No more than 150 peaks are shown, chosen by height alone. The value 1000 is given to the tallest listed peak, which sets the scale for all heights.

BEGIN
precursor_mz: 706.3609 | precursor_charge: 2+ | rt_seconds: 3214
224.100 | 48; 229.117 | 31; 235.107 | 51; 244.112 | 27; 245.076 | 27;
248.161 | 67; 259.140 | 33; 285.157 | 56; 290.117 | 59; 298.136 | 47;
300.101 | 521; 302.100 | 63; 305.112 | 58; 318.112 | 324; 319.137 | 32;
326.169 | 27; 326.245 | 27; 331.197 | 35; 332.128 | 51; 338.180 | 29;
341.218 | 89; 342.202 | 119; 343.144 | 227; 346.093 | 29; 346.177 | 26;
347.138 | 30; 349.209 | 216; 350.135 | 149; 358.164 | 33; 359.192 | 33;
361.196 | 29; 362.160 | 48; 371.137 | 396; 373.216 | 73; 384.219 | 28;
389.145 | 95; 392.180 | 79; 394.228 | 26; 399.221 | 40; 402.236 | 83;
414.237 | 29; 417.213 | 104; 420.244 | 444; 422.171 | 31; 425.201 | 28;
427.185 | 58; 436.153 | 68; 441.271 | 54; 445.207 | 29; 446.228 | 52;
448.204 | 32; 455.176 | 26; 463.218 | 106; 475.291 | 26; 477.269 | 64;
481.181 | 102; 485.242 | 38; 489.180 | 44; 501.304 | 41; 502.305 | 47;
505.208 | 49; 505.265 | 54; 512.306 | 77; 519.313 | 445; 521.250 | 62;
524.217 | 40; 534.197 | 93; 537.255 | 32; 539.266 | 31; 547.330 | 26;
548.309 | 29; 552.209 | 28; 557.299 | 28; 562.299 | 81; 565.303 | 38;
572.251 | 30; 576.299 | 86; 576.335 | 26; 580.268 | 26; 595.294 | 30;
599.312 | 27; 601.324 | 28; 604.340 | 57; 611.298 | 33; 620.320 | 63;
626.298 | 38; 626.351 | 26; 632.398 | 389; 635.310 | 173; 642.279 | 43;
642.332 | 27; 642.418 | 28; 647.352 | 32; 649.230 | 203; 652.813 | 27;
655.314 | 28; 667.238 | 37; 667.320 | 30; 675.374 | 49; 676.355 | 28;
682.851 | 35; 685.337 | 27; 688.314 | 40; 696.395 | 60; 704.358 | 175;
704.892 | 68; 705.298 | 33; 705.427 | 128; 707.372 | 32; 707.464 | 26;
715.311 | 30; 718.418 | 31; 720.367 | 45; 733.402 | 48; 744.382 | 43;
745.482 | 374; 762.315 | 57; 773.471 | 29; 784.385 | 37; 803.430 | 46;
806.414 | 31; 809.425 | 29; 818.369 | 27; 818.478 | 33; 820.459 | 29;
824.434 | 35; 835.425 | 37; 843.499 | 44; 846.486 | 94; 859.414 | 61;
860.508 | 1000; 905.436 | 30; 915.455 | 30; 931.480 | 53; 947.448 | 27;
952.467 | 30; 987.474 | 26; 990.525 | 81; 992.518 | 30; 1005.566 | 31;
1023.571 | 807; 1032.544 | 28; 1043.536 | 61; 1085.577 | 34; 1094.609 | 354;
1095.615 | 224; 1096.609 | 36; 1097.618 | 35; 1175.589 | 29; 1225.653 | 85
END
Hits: {"EGMAYDLIVATTK": "99%"}
Elemental formula: C62H102N14O21S
Monoisotopic mass: 1410.7065 Da
Precursor error: +0.6 ppm
Matched intensity: 58%
Stretches of unproven order: E1-G2, T12-K13
Interpreted peaks: 248.161 y(2), 349.209 y(3), 420.244 y(4), 519.313 y(5), 632.398 y(6), 745.482 y(7), 860.508 y(8), 1023.571 y(9), 1094.609 y(10), 1225.653 y(11), 318.112 b(3), 389.145 b(4), 552.209 b(5), 667.238 b(6), 331.197 y(3)-H2O, 402.236 y(4)-H2O, 501.304 y(5)-H2O, 1005.566 y(9)-H2O, 300.101 b(3)-H2O, 371.137 b(4)-H2O, 534.197 b(5)-H2O, 649.230 b(6)-H2O, 762.315 b(7)-H2O, 290.117 a(3), 524.217 a(5), 229.117 int. DL, 235.107 int. AY, 326.245 int. LIV, 342.202 int. DLI, 350.135 int. AYD, 392.180 int. YDL, 441.271 int. DLIV, 463.218 int. AYDL, 505.265 int. YDLI, 1095.615 y(10) M+1, 1096.609 y(10) M+2, 1097.618 y(10) M+3

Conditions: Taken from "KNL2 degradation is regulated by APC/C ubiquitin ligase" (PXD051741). Species of origin: Arabidopsis thaliana. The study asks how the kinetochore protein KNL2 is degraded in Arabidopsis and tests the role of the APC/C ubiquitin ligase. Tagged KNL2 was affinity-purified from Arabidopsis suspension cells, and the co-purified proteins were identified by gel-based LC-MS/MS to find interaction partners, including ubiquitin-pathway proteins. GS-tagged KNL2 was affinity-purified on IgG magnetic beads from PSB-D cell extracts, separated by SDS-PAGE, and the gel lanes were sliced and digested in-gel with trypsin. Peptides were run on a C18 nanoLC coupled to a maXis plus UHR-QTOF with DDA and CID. Conditions of this sample: extract: IgG bead affinity purification, in-gel tryptic digest. Protein digestion was performed with trypsin. Recorded on maXis.